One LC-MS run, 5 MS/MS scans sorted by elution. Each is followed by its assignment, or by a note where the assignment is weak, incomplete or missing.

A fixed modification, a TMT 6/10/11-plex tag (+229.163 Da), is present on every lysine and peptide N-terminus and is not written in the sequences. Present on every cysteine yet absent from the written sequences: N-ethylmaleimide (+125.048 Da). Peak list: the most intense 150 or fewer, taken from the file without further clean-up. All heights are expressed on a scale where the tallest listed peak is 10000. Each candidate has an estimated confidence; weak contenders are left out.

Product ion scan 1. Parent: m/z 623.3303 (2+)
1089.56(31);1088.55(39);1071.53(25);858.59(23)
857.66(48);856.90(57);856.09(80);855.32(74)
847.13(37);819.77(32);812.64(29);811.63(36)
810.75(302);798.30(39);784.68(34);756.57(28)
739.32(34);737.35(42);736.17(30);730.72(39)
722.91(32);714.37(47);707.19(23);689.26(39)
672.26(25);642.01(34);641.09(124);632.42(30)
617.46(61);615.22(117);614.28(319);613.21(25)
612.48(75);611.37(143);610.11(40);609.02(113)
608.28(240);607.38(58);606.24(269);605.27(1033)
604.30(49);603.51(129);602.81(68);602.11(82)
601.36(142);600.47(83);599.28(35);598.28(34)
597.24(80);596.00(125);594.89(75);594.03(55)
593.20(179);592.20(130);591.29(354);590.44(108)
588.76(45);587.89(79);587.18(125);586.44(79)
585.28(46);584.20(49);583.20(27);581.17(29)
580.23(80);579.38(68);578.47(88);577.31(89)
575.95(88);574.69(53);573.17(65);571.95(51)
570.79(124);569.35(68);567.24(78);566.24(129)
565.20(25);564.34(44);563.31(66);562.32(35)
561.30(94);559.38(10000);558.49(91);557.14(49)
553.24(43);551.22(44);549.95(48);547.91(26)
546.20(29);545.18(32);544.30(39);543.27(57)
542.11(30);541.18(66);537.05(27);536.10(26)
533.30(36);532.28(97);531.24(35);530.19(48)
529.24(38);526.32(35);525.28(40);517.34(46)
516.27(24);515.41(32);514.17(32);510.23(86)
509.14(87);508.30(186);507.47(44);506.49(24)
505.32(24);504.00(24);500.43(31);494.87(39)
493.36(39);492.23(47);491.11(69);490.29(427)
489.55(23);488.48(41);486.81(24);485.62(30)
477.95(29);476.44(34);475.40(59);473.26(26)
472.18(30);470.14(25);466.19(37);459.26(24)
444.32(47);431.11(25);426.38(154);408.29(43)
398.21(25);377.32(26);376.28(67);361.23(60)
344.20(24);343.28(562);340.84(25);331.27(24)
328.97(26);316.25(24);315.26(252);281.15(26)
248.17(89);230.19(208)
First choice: unidentified
Observed mass: 1244.646 Da

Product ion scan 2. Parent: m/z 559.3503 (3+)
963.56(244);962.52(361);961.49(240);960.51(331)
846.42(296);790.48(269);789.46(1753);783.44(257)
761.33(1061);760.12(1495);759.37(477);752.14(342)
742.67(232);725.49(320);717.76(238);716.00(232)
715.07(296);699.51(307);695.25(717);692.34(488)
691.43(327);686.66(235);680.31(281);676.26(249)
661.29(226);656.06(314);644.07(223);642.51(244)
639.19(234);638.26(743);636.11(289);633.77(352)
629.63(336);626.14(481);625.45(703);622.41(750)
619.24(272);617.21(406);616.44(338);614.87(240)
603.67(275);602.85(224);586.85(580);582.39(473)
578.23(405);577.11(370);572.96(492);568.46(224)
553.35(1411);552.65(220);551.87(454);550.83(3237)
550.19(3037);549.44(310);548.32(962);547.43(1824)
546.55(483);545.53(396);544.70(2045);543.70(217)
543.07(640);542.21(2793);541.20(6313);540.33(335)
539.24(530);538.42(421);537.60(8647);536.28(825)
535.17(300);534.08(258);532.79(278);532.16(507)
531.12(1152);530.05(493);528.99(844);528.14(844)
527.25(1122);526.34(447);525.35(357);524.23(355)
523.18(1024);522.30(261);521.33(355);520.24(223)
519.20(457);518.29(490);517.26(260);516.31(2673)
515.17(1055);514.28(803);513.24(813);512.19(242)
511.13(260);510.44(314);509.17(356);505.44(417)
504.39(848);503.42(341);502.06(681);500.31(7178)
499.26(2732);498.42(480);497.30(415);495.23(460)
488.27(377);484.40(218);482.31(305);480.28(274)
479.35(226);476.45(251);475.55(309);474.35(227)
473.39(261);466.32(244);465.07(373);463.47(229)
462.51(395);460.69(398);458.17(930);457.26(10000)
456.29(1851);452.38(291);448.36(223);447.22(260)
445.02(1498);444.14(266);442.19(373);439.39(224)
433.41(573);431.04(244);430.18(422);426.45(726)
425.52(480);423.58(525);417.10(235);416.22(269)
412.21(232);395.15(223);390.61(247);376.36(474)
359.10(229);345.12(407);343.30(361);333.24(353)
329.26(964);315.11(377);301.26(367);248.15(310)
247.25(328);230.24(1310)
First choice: KTAEAGGVAGK [low]
Observed mass: 1675.029 Da
Matched peaks: y1 (376.36), b4²⁺ (445.02), y3 (504.39), y10-H2O²⁺ (536.28), b7²⁺ (537.60), parent-H2O³⁺ (553.35)

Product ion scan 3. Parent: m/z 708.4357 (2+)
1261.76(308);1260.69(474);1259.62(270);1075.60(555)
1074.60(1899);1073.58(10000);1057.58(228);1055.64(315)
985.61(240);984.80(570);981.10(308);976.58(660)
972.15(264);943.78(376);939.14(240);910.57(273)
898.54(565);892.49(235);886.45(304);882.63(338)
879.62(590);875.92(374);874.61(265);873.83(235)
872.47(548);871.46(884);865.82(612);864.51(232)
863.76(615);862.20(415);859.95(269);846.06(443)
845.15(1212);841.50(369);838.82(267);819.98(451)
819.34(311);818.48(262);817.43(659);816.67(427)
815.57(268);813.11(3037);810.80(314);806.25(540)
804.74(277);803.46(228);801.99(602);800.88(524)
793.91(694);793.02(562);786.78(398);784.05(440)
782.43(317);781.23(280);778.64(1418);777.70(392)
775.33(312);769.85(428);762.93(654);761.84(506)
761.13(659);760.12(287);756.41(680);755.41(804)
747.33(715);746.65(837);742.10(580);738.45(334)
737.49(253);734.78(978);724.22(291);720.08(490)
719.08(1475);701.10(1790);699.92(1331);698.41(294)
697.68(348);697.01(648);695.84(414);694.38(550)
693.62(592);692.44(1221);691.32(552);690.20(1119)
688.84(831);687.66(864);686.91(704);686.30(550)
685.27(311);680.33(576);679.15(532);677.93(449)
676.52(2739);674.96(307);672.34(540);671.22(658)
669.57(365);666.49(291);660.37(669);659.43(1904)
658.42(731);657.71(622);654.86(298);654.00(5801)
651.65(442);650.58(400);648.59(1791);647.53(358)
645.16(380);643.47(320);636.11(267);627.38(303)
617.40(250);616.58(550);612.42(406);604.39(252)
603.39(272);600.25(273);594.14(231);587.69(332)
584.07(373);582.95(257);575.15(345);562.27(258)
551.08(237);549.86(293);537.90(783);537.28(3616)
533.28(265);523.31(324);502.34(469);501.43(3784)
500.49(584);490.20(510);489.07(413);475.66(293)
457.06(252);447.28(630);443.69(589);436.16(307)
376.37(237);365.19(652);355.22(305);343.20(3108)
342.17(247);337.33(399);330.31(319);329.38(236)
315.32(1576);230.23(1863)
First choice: unassigned
Observed mass: 1414.857 Da

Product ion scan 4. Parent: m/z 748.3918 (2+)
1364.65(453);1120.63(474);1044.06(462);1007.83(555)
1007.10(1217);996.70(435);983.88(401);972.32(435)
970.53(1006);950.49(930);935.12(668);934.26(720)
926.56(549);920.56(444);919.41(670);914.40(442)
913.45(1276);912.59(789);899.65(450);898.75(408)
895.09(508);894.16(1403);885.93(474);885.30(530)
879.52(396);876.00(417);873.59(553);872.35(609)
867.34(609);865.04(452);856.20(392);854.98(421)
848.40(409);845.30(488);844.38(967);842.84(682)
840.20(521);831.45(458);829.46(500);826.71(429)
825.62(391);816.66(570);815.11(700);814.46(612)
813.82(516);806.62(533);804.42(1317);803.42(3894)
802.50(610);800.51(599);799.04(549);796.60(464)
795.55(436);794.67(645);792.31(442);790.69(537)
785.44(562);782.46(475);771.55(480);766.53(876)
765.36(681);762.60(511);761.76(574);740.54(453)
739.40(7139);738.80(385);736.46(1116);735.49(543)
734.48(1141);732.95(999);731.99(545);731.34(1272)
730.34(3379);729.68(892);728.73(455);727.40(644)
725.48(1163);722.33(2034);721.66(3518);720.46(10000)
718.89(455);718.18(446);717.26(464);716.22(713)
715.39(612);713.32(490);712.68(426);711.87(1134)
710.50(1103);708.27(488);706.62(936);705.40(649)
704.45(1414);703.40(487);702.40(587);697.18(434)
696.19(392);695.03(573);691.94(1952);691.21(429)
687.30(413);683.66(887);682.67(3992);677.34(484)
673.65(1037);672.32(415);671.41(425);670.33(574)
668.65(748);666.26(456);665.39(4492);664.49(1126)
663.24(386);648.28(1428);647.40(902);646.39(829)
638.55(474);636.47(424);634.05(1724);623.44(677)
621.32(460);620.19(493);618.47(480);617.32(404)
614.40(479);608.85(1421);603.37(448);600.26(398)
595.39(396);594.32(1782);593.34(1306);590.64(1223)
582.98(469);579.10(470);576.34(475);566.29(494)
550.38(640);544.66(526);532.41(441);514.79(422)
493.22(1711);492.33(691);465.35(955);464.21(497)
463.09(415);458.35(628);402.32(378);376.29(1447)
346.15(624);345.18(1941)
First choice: unassigned
Observed mass: 1494.769 Da

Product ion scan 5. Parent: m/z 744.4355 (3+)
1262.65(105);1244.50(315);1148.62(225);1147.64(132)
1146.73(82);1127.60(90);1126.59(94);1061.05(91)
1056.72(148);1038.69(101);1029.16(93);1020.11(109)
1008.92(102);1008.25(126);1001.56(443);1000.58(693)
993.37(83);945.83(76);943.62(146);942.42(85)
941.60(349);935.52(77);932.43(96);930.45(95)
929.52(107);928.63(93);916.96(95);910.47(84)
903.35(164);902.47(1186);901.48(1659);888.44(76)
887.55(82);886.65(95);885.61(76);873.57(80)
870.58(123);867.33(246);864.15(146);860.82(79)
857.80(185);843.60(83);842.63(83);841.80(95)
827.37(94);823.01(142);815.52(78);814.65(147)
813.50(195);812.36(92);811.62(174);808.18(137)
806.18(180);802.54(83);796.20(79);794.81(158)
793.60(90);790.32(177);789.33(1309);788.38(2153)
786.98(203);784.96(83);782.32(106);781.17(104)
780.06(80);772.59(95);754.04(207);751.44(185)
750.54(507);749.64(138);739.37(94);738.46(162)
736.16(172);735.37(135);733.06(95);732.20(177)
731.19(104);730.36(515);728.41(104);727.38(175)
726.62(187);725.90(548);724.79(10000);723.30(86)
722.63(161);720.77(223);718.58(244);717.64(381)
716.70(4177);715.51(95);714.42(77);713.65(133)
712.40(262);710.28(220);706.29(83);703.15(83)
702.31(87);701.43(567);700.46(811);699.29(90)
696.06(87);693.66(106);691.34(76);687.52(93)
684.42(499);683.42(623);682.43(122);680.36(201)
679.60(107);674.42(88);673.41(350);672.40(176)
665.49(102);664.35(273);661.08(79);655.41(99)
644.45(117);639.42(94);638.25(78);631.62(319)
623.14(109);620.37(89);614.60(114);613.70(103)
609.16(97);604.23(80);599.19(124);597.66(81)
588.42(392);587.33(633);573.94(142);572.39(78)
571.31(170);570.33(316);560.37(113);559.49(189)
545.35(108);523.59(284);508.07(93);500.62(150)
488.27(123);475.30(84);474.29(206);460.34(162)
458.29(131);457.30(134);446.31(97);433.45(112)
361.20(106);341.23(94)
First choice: MTNRPSETAALLEVLK [low]
Observed mass: 2230.285 Da
Matched peaks: y3-H2O (570.33), y4-NH3 (700.46), y12²⁺ (750.54)

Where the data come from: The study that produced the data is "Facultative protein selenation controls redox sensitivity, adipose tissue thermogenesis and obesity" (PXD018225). This sample is of Mus musculus origin. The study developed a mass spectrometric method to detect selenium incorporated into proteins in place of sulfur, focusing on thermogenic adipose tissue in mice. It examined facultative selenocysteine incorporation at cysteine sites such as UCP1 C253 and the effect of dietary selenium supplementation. The proteins were cleaved with trypsin. Instrument: LTQ Orbitrap Velos (fragmentation by CID). Expect fragment mass errors of up to 0.5 m/z.